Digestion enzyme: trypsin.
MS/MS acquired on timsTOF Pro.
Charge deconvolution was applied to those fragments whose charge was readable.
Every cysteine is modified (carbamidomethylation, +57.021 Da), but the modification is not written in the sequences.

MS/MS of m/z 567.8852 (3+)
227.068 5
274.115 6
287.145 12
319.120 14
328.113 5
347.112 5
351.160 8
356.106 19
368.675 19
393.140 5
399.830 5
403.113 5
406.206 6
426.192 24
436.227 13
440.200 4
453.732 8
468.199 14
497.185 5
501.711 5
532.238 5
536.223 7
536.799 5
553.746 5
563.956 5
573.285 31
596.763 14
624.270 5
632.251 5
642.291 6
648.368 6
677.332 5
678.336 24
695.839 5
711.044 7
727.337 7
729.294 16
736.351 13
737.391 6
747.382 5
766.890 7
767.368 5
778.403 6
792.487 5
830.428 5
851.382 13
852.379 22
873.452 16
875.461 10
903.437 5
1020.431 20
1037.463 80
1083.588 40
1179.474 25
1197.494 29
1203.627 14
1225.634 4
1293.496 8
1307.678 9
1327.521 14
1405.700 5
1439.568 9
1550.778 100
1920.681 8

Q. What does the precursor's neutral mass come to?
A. Using (m/z − 1.00728) × 3, the mass is 1700.634 Da.

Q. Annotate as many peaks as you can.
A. y8+ = 1037.463; y5+ = 573.285; y9+ = 1197.494; y7++ = 426.192; y8-NH3+ = 1020.431; b3-H2O+ = 356.106; y6++ = 368.675; y11++ = 729.294; y4+ = 436.227; y7+ = 851.382; y6+ = 736.351; y5++ = 287.145; y11-H2O+ = 1439.568; b2-H2O+ = 227.068

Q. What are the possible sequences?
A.
#1 EDEMCWN[Deamidated]YHGGFR | 99%

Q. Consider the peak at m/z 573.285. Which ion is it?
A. For m/z 573.285, the assignment is y5+: the last 5 residues (HGGFR), charge 1+.

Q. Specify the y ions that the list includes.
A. y4, y5, y6, y7, y8, y9 and y11.

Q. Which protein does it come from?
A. EGF-containing fibulin-like extracellular matrix protein 1 (EFEMP1, Q12805), residues 346 to 358.

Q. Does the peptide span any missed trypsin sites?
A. Zero missed sites.